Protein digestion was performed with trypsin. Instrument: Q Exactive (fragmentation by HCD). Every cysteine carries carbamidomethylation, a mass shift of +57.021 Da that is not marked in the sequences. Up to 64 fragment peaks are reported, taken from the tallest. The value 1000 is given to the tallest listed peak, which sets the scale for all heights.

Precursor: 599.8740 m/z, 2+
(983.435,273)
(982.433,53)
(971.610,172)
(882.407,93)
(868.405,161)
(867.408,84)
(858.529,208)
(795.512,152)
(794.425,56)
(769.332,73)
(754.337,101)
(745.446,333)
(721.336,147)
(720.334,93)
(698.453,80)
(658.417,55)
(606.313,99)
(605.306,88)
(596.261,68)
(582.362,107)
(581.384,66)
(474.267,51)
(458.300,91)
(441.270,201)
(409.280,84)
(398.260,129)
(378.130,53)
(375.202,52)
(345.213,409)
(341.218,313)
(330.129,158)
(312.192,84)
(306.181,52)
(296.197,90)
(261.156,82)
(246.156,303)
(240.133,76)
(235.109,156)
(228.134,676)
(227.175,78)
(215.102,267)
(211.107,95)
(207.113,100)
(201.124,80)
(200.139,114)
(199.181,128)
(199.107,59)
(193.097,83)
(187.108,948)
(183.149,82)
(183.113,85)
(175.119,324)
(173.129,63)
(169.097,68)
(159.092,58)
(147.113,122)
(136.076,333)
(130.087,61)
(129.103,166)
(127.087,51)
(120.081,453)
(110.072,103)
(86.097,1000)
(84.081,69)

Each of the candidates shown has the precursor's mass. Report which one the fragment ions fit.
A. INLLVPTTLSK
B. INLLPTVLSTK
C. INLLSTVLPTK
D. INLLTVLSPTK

Candidate C, INLLSTVLPTK.

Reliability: 0.99
Peak assignments: imm K-NH3 84.081 | imm L/I 86.097 | y1-H2O 129.103 | y1-NH3 130.087 | y1 147.113 | a2 200.139 | b2-NH3 211.107 | b2 228.134 | int LPT 312.192 | b3 341.218 | y3 345.213 | y4-NH3 441.270 | y4 458.300 | y6 658.417 | y7 745.446 | y8 858.529 | y9 971.610